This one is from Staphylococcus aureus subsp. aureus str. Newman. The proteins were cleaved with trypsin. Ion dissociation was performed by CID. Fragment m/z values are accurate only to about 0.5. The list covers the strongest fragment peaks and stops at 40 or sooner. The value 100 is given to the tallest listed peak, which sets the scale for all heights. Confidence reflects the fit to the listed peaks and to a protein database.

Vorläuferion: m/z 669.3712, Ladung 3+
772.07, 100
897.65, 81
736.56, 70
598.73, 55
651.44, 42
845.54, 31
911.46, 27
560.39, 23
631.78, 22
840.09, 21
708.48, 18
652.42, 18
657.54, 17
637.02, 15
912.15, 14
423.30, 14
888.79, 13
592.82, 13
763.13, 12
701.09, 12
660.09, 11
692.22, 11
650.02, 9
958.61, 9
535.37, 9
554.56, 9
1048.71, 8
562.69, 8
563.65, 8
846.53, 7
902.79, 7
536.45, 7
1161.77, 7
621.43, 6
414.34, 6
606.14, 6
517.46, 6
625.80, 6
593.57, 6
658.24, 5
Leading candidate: LVDK[Label:13C(6)15N(2)]AAQSNLIHSNK[Label:13C(6)15N(2)]ADR[Label:13C(6)15N(4)]
Posterior probability: 99%
Molecular formula: C65[13C]18H142N20[15N]8O28
Monoisotopic mass: 2005.0915 Da
Error: +0.1 ppm
Organism: Staphylococcus aureus
Precursor neutral mass: 2005.092 Da
Labelled peaks: y5 (621.43), y6 (708.48), y7 (845.54), y7^2 (423.30), y8 (958.61), y10^2 (593.57), y11^2 (637.02), y12^2 (701.09), y13^2 (736.56), y14^2 (772.07), y15^2 (840.09), y16^2 (897.65), y16^3 (598.73), y17^3 (631.78), b5 (535.37), b10 (1048.71), b11 (1161.77), b12^2 (650.02), b17^2 (911.46), y14-H2O^2 (763.13), y16-H2O^2 (888.79), b5-H2O (517.46), b17-H2O^2 (902.79), y7 isotope (846.53)